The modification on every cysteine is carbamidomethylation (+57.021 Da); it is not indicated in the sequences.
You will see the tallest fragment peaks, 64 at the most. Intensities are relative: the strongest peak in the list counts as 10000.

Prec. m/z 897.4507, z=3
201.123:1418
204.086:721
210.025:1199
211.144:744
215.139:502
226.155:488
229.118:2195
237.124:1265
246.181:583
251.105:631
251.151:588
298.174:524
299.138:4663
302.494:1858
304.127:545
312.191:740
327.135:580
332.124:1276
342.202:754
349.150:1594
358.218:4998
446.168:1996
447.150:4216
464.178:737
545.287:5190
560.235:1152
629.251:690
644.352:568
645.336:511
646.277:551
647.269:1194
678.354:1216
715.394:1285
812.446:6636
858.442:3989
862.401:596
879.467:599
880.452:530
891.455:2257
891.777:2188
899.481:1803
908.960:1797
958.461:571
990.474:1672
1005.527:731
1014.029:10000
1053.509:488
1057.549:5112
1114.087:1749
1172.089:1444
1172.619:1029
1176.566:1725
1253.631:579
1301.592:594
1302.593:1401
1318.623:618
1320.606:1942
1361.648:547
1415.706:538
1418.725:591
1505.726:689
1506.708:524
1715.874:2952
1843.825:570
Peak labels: y2 (246.181); y8 (990.474); y9++ (545.287); y10 (1176.566); y11++ (645.336); y12 (1418.725); y13 (1505.726); y15 (1715.874); y15++ (858.442); y16++ (908.960); y18++ (1014.029); y19++ (1057.549); y20++ (1114.087); b3 (349.150); b4 (464.178); y18-NH3++ (1005.527); b3-NH3 (332.124); b4-H2O (446.168); b4-NH3 (447.150); b5-NH3 (560.235); b6-H2O (646.277); b6-NH3 (647.269); b9-NH3 (958.461); precursor-H2O+++ (891.455); precursor-NH3+++ (891.777); internal LS (201.123); internal PL (211.144); internal LT (215.139); internal DL (229.118); internal LSP (298.174); internal PLT (312.191)
Interpretation: QGYDLSPLTPLSELSVQCNRGEVK, 99%
PTMs: only the fixed ones | Formula: C115H188N32O40S | Calculated mass: 2689.3381 Da | Mass error: -2.9 ppm | Intensity explained: 59% | Bond coverage: 13 of 23 | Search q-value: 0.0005 | Taxon: Homo sapiens | Neutral mass: 2689.330 Da

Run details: The analysed material came from Homo sapiens. Conditions of this sample: material: depleted plasma; time: baseline; treatment: none (pre-treatment); clinical group: axial spondyloarthritis, responder. Digestion enzyme: trypsin. Run on Q Exactive HF.